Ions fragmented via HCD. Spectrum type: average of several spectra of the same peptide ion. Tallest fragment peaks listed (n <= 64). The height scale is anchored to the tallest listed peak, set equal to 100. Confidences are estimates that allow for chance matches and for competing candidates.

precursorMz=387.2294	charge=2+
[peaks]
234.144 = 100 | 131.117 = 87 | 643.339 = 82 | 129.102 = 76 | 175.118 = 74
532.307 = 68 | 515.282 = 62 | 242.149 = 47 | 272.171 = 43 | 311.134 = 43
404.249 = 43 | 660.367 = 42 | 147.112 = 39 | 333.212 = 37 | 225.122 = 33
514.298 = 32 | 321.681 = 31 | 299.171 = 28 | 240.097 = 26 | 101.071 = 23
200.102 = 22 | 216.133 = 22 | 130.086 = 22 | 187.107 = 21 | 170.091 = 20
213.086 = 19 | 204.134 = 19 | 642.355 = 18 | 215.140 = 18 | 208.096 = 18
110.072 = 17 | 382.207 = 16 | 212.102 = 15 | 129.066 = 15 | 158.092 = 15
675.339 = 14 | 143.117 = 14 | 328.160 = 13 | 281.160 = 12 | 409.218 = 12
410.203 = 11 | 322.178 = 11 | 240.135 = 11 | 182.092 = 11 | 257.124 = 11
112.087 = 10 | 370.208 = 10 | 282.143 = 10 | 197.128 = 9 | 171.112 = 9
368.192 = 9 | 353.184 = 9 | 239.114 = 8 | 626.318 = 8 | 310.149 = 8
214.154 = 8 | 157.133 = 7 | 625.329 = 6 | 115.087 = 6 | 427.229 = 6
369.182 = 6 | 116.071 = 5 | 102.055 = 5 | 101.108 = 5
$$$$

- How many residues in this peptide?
  Its length is 7 residues.

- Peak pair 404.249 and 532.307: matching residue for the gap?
  The separation is 128.058, consistent with glutamine (Q) at residue mass 128.059.

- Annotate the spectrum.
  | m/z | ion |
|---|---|
| 234.144 | y_2 |
| 643.339 | y_6-NH3 |
| 129.102 | y_1-H2O |
| 532.307 | y_5 |
| 515.282 | y_5-NH3 |
| 242.149 | b_2 |
| 404.249 | y_4 |
| 660.367 | y_6 |
| 147.112 | y_1 |
| 333.212 | y_3 |
| 225.122 | b_2-NH3 |
| 514.298 | y_5-H2O |
| 321.681 | y_6-H2O++ |
| 299.171 | int QAV |
| 101.071 | Imm-Q |
| 200.102 | int QA |
| 216.133 | y_2-H2O |
| 130.086 | y_1-NH3 |
| 187.107 | int VS |
| 642.355 | y_6-H2O |
| 143.117 | int AV-CO |
| 328.160 | int QQA |
| 322.178 | y_6-H2O++ iso1 |
| 257.124 | int QQ |
| 370.208 | b_3 |
| 171.112 | int AV |
| 353.184 | b_3-NH3 |
| 214.154 | a_2 |
| 427.229 | int QQAV |
| 101.108 | Imm-K |

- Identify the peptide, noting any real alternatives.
  LQQAVSK
Assignment confidence: 0.99
Other contenders: none found

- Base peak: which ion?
  The ion at m/z 234.144 is y_2, corresponding to the last 2 residues (SK), charge 1+.

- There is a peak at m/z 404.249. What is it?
  m/z 404.249 represents y_4, namely the last 4 residues (AVSK), charge 1+.

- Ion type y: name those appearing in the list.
  y1, y2, y3, y4, y5 and y6.